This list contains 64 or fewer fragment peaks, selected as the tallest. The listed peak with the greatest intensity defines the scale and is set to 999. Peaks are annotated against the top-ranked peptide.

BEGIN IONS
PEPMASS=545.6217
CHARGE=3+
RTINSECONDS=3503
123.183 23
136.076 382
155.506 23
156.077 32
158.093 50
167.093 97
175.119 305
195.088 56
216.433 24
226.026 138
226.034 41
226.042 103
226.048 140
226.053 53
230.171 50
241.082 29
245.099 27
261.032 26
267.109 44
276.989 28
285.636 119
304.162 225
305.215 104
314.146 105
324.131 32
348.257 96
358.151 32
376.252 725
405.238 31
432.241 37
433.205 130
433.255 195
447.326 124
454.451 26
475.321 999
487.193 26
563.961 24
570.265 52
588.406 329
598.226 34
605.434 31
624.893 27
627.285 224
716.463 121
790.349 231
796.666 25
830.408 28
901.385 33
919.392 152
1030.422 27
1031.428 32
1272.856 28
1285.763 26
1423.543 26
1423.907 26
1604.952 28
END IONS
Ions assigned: y1 +R 175.12, y2 +E 304.16, y3 +E 433.21, y4 +H 570.27, y4++ 285.64, y5 +G 627.29, y5++ 314.15, y6 +Y 790.35, y7 +E 919.39, b1 +[TMTpro]-A 376.25, b2 +V 475.32, b3 +L 588.41, b4 +Q 716.46, y1-NH3 158.09, y7-H2O 901.39, y8-NH3 1030.42, a1 348.26, a2 447.33, int. GH-CO 167.09, int. GH 195.09, int. HE 267.11, int. GHE 324.13, int. YGH 358.15, int. EYGH 487.19, imm Y 136.08, intact tag 305.22, y8-NH3 M+1 1031.43
What it could be:
  [TMTpro]-AVLQEYGHEER - 99%
Molecular formula: C65[13C]7H112N18[15N]2O23
Theoretical neutral mass: 1633.8385 Da
Error: +2.9 ppm
Bond coverage: 10 of 10
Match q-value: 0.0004
Neutral mass: 1633.843 Da
Stretches of unproven order: none

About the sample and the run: The sample was prepared from Rattus norvegicus. Experimental condition: material: whole brain. Proteolysis: trypsin. How were the spectra acquired? On Orbitrap Fusion, using HCD.